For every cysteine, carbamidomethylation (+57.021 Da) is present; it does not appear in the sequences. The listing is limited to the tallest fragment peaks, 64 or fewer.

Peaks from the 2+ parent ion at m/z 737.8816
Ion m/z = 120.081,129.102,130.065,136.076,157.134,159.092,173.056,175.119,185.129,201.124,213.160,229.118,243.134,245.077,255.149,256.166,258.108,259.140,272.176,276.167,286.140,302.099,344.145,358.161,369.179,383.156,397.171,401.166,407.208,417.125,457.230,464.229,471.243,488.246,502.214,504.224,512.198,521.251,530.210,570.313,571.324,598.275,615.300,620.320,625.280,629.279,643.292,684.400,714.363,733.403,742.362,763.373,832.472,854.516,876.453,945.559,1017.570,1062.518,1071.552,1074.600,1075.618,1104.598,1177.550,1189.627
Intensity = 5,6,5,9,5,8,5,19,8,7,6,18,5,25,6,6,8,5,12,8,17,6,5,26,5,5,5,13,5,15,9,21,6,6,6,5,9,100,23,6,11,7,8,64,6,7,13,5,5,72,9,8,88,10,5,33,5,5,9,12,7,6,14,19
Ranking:
  GDIDEIVLVGGMTR | 0.99
Calculated monoisotopic mass: 1473.7497 Da; Intensity explained: 75%; Bonds covered: 12 of 13; Measured neutral mass: 1473.749 Da; Residues whose order the peaks leave open: G1-D2
Assignments: 175.12: y1+ +R, 276.17: y2+ +T, 407.21: y3+ +M, 464.23: y4+ +G, 521.25: y5+ +G, 620.32: y6+ +V, 733.40: y7+ +L, 832.47: y8+ +V, 945.56: y9+ +I, 1074.60: y10+ +E, 1189.63: y11+ +D, 173.06: b2+ +GD, 286.14: b3+ +I, 401.17: b4+ +D, 530.21: b5+ +E, 643.29: b6+ +I, 742.36: b7+ +V, 259.14: y2-NH3+, 504.22: y5-NH3+, 383.16: b4-H2O+, 512.20: b5-H2O+, 625.28: b6-H2O+, 502.21: a5+, 615.30: a6+, 714.36: a7+, 201.12: int(DI-CO), 213.16: int(IV), 229.12: int(DI), 243.13: int(EI), 245.08: int(DE), 344.15: int(DID), 358.16: int(IDE), 457.23: int(DEIV), 471.24: int(IDEI)

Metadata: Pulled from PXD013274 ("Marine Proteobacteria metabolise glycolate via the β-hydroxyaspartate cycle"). Sampled organism(s): Paracoccus denitrificans PD1222. Experimental condition: strain: PD1222; material: cells; time: mid-exponential phase; extract: SDS lysate, tryptic peptides (SP3). Enzymatic digestion was performed using trypsin. Data acquired on Q Exactive.